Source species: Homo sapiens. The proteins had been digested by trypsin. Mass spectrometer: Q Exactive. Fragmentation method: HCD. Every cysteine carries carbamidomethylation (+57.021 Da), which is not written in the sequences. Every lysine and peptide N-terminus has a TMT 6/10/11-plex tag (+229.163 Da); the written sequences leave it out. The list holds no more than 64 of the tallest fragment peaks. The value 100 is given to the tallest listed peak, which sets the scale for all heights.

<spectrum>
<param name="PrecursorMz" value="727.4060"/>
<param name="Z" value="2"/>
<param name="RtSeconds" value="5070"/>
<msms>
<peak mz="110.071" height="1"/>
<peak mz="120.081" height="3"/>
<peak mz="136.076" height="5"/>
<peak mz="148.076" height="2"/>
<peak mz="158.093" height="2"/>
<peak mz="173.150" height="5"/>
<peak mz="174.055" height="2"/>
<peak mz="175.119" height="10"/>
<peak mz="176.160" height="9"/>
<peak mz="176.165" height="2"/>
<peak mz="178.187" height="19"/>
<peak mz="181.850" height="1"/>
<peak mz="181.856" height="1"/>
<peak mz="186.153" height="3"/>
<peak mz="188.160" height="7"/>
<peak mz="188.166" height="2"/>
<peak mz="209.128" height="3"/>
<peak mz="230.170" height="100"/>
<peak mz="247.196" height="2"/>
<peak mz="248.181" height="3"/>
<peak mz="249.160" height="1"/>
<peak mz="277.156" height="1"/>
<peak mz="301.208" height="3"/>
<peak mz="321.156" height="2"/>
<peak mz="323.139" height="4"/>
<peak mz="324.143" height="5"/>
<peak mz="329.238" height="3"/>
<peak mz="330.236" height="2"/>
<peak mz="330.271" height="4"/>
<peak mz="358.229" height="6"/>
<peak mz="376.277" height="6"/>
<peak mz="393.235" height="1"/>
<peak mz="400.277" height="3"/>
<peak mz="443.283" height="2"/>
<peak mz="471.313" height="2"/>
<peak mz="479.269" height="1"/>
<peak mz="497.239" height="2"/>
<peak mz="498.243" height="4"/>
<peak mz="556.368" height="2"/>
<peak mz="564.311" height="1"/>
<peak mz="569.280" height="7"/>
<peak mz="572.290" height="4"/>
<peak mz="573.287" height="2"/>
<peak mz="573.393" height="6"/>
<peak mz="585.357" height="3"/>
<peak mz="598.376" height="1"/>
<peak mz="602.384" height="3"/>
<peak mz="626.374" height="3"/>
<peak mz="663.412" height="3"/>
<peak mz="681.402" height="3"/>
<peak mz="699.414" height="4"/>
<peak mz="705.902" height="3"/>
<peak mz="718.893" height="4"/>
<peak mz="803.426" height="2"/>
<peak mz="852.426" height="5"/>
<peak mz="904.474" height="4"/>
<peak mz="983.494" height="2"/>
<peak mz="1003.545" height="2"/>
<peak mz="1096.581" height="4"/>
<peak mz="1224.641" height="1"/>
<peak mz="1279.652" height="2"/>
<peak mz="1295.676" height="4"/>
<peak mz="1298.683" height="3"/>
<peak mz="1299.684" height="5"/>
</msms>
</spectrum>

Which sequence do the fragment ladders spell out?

The uncharged mass of the precursor at m/z 727.4060 (2+) is 1452.797 Da.

Stepping through the y ions from the C-terminus, beginning from water plus a proton (19.018):
y1 175.119: +156.101 = R
y? 983.494: +808.375 = a gap, left open
y? 1096.581: +113.087 = L/I
Final y -> MH+: 357.22 = Q with the terminal +229.16

b series, read from the N-terminus, starting from a proton (1.007):
b1 358.229: +357.222 = Q with the terminal +229.16
b2 471.313: +113.084 = L/I
b3 585.357: +114.044 = N
b? 803.426: +218.069 = a gap, perhaps A + M(+15.99), or M + S
b? 904.474: +101.048 = T
b? 1003.545: +99.071 = V
Last b ion to whole peptide (MH+, less water): 432.25 = a gap, left open

The complement of y 175.119 lies 276.15 from b 1003.545: a gap, perhaps L/I + Y

Partial sequence: QLN[218.069 Da]TV[276.15 Da]R. I and L are not distinguished.

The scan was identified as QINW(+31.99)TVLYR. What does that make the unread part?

W(+31.99) weighs 218.069, for the gap of 218.069.
LY weighs 276.147, for the gap of 276.15.
Whole peptide: calculated 1452.793 Da, measured 1452.797.

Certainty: highly likely
Matched peaks: imm. Y at 136.076 | y1-NH3+ at 158.093 | y1+ at 175.119 | whole tag at 230.170 | y2-NH3+ at 321.156 | a1+ at 330.236 | b1+ at 358.229 | b2+ at 471.313 | b3+ at 585.357 | prec-NH3++ at 718.893 | b4+ at 803.426 | y6-NH3+ at 852.426 | b5+ at 904.474 | y7+ at 983.494 | b6+ at 1003.545 | y8+ at 1096.581